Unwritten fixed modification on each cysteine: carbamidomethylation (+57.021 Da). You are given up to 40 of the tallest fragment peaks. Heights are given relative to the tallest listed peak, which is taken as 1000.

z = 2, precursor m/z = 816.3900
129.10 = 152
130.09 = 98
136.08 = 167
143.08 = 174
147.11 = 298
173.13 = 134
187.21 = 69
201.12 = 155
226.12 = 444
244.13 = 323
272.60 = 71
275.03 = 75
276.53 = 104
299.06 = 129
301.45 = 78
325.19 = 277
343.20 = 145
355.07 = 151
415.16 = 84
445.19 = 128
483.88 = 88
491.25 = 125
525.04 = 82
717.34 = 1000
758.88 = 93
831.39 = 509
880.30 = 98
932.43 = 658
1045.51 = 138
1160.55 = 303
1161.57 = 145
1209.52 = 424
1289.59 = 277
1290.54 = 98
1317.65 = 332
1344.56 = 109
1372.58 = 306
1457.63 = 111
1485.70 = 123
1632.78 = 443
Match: (+43.01)-VTVEDLTNPEGASEK
Assignment confidence: moderate, 80%
Precursor neutral mass: 1630.765 Da
Labelled peaks:
y1-18	129.10
y1-17	130.09
b1	143.08
y1	147.11
internal TV-28	173.13
internal TV	201.12
b2-18	226.12
b2	244.13
b3-18	325.19
b3	343.20
internal TVED	445.19
y5	491.25
y7	717.34
y8	831.39
y9	932.43
y10	1045.51
y11	1160.55
y12	1289.59
b14	1485.70

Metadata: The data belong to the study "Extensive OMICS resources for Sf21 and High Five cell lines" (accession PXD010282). The study's record names Spodoptera frugiperda and Trichoplusia ni. The sample: strain: High Five; material: cells; extract: tryptic peptides, high pH reversed-phase prefractionated; method: MaxQuant Andromeda peak list, HCD FTMS. Digestion of the proteins employed trypsin. Fragments with a clear isotope pattern were recalculated as singly charged ions.